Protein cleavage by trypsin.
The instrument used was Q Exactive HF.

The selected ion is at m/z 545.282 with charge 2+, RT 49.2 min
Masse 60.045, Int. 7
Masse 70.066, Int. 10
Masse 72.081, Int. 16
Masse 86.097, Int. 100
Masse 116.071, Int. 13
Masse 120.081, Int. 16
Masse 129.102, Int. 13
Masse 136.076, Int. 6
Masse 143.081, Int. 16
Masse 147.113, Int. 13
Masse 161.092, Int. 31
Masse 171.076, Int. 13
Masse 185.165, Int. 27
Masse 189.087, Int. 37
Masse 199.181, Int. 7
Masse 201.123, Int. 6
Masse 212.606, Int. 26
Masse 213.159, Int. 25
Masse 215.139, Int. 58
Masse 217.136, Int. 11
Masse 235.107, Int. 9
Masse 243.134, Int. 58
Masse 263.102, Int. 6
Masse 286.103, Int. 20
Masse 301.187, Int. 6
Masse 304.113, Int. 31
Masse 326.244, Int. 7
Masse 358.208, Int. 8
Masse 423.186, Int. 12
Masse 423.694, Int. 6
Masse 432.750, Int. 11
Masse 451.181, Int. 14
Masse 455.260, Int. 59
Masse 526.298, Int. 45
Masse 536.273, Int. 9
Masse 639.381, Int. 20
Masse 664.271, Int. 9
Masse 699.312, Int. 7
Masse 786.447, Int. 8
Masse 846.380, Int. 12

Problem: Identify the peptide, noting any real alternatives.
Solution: STDFIAPGPGK
Confidence in the match: 99%

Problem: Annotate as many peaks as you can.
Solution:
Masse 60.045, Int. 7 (a(1))
Masse 70.066, Int. 10 (Imm-P)
Masse 72.081, Int. 16 (?)
Masse 86.097, Int. 100 (Imm-L/I)
Masse 116.071, Int. 13 (?)
Masse 120.081, Int. 16 (Imm-F)
Masse 129.102, Int. 13 (y(1)-H2O)
Masse 136.076, Int. 6 (?)
Masse 143.081, Int. 16 (?)
Masse 147.113, Int. 13 (y(1))
Masse 161.092, Int. 31 (a(2))
Masse 171.076, Int. 13 (b(2)-H2O)
Masse 185.165, Int. 27 (?)
Masse 189.087, Int. 37 (b(2))
Masse 199.181, Int. 7 (?)
Masse 201.123, Int. 6 (?)
Masse 212.606, Int. 26 (?)
Masse 213.159, Int. 25 (?)
Masse 215.139, Int. 58 (?)
Masse 217.136, Int. 11 (?)
Masse 235.107, Int. 9 (DF-CO internal)
Masse 243.134, Int. 58 (?)
Masse 263.102, Int. 6 (DF internal)
Masse 286.103, Int. 20 (b(3)-H2O)
Masse 301.187, Int. 6 (y(3))
Masse 304.113, Int. 31 (b(3))
Masse 326.244, Int. 7 (?)
Masse 358.208, Int. 8 (y(4))
Masse 423.186, Int. 12 (a(4))
Masse 423.694, Int. 6 (?)
Masse 432.750, Int. 11 (?)
Masse 451.181, Int. 14 (b(4))
Masse 455.260, Int. 59 (y(5))
Masse 526.298, Int. 45 (y(6))
Masse 536.273, Int. 9 (precursor-H2O^2)
Masse 639.381, Int. 20 (y(7))
Masse 664.271, Int. 9 (?)
Masse 699.312, Int. 7 (?)
Masse 786.447, Int. 8 (y(8))
Masse 846.380, Int. 12 (?)

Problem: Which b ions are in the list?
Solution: b2, b3 and b4.

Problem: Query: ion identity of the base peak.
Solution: Peak at m/z 86.097, assigned Imm-L/I: the immonium ion of leucine or isoleucine.

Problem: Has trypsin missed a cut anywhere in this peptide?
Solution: No, none.

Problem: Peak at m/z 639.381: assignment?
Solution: m/z 639.381 is assigned as y(7), that is, the last 7 residues (IAPGPGK), charge 1+.